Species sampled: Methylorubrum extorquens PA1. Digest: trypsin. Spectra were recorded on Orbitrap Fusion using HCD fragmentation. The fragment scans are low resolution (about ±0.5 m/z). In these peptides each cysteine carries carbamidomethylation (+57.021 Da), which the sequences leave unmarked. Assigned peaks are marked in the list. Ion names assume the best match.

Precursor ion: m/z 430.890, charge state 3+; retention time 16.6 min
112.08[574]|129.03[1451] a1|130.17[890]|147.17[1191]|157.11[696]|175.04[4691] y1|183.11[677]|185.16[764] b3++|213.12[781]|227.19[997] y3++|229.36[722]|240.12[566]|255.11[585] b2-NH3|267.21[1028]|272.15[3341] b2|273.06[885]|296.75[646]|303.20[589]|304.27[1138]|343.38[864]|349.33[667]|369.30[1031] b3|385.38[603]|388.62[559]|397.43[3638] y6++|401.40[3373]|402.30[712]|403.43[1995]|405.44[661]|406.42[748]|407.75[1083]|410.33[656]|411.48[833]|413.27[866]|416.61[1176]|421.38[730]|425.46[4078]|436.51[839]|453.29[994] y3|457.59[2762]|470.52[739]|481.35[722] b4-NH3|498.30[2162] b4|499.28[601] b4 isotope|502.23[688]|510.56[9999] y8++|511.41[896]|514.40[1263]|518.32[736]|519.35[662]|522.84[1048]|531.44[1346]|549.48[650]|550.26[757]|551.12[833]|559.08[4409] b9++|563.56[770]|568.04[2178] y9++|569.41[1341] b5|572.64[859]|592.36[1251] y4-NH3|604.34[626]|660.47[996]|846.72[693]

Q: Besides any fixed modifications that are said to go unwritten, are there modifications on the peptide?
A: No, there is none to report.

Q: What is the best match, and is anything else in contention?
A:
  RDPEAIRYDR (almost certain)

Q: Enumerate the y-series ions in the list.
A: y1, y3, y6, y8 and y9.

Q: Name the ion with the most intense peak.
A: m/z 510.56 corresponds to y8++, i.e. the last 8 residues (PEAIRYDR), charge 2+.

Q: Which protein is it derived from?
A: Uridylate kinase (pyrH, A0A2N9AT17), residues 176 to 185.